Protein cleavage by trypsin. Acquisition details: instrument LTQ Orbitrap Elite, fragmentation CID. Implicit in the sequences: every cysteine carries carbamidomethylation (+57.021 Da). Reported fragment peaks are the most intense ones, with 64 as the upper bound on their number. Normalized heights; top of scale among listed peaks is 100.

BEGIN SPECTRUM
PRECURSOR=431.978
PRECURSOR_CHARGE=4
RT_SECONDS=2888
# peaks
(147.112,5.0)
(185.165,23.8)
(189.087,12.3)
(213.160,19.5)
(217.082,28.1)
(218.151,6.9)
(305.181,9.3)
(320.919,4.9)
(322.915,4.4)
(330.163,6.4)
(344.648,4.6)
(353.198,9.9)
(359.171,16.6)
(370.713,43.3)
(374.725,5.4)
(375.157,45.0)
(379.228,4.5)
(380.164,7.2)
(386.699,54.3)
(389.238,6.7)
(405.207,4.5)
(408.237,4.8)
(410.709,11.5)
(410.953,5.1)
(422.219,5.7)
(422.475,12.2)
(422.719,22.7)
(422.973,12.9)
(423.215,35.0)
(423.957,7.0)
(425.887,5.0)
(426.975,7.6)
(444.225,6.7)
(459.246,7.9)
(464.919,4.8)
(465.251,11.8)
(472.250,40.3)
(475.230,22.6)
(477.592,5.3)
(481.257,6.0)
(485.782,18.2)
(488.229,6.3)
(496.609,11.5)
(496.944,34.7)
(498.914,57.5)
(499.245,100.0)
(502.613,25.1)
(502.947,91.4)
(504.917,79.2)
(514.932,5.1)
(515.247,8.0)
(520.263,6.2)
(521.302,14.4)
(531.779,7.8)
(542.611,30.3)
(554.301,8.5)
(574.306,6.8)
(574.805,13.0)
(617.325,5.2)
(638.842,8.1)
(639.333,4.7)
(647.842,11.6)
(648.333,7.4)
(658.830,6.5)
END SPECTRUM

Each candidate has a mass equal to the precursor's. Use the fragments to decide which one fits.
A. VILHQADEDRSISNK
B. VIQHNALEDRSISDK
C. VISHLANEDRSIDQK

It is B, VIQHNALEDRSISDK. A count of matched b and y ions gives 5 for A, 8 for B and 4 for C.

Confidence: 99%
Fragment ions: 504.917 (y(13)^3+), 542.611 (y(14)^3+), 185.165 (a(2)), 475.230 (y(8)^2+), 213.160 (b(2)), 410.709 (y(7)^2+), 353.198 (y(6)^2+), 531.779 (y(9)^2+), 574.306 (b(5)-H2O), 147.112 (y(1))